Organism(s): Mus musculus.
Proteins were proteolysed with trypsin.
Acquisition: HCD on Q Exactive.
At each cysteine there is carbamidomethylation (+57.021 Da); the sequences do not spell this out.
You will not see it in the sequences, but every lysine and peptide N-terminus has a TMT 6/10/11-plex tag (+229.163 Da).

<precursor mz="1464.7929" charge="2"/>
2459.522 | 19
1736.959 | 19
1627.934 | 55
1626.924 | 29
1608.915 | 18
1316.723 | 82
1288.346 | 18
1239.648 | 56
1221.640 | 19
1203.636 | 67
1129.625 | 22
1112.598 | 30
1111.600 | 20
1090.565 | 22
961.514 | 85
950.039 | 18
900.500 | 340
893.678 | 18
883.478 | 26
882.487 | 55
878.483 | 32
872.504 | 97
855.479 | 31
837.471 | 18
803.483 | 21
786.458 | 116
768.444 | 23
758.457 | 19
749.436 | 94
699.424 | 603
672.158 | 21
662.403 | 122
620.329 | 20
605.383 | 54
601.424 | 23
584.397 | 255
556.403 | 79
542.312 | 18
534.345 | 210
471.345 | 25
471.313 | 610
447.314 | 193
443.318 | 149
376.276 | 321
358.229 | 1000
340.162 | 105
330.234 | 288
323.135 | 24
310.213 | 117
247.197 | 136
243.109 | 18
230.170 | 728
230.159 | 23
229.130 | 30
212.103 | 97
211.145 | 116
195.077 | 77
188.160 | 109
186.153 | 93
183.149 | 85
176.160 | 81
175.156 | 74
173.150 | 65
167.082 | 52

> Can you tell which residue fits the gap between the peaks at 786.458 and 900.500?
The residue mass of asparagine (N) is 114.043, which matches the gap of 114.042.

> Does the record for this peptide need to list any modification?
Yes. Modification entry: oxidation on M16.

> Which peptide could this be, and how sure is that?
QLIDSNPNQPLVILEM[Oxidation]ESGASAK - 0.99

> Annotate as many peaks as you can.
| m/z | ion |
|---|---|
| 358.229 | b1 |
| 230.170 | cleaved tag |
| 471.313 | b2 |
| 699.424 | b4 |
| 900.500 | b6 |
| 376.276 | y1 |
| 330.234 | a1 |
| 584.397 | b3 |
| 534.345 | y3 |
| 447.314 | y2 |
| 443.318 | a2 |
| 662.403 | y5 |
| 310.213 | int PLV |
| 786.458 | b5 |
| 211.145 | int PL |
| 340.162 | int PNQ |
| 872.504 | a6 |
| 212.103 | int NP |
| 749.436 | y6 |
| 961.514 | y8-CH4SO |
| 183.149 | int PL-CO |
| 1316.723 | y11-CH4SO |
| 556.403 | a3 |
| 1203.636 | y10-CH4SO |
| 1239.648 | b9 |
| 882.487 | b6-H2O |
| 605.383 | y4 |
| 878.483 | y7 |
| 883.478 | b6-NH3 |
| 768.444 | b5-H2O |
| 1090.565 | y9-CH4SO |
| 1111.600 | b8 |
| 758.457 | a5 |
| 1221.640 | b9-H2O |
| 243.109 | int NQ |

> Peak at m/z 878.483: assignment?
The signal at m/z 878.483 corresponds to y7, namely the last 7 residues (ESGASAK), charge 1+.